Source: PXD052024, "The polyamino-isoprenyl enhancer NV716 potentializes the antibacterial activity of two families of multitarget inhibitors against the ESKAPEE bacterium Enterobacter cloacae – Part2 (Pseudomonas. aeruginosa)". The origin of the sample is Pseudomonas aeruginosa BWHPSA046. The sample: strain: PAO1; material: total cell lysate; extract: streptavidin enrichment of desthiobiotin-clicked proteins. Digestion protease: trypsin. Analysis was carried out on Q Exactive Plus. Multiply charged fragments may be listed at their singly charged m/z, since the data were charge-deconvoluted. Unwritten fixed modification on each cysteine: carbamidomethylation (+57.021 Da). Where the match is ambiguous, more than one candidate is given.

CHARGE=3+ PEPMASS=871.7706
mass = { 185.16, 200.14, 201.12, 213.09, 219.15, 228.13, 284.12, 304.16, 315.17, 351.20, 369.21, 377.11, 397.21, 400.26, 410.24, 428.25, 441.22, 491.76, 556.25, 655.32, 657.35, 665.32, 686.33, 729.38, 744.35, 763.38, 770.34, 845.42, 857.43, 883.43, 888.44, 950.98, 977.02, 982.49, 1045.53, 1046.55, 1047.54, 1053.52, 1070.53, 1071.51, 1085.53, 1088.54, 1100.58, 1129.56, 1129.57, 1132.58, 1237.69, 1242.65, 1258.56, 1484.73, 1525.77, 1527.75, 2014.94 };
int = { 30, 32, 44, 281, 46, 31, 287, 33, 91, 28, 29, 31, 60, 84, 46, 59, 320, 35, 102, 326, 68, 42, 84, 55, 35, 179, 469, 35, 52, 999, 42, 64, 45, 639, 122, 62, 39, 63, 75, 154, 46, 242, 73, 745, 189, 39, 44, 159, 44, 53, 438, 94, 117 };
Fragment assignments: b2 201.12 | internal-PD 213.09 | internal-LGG 228.13 | internal-PDA 284.12 | y2 304.16 | b4 315.17 | internal-DM(ox)GG 377.11 | internal-LPDA 397.21 | a5 400.26 | b5-H2O 410.24 | b5 428.25 | y3 441.22 | y8^2 491.76 | y4 556.25 | y5 655.32 | y11^2 657.35 | b14^2 686.33 | y13^2 763.38 | y6 770.34 | b17-NH3^2 857.43 | y7 883.43 | y8 982.49 | b11-H2O 1070.53 | b11-NH3 1071.51 | b11 1088.54 | y9 1129.56 | y10 1242.65 | b15 1484.73 | y13 1525.77 | y18 2014.94
Proposed peptide: SLGGIK(carb)DM(ox)GGLPDALFVIDVDHER
Posterior probability: 0.70
Neutral mass: 2612.290 Da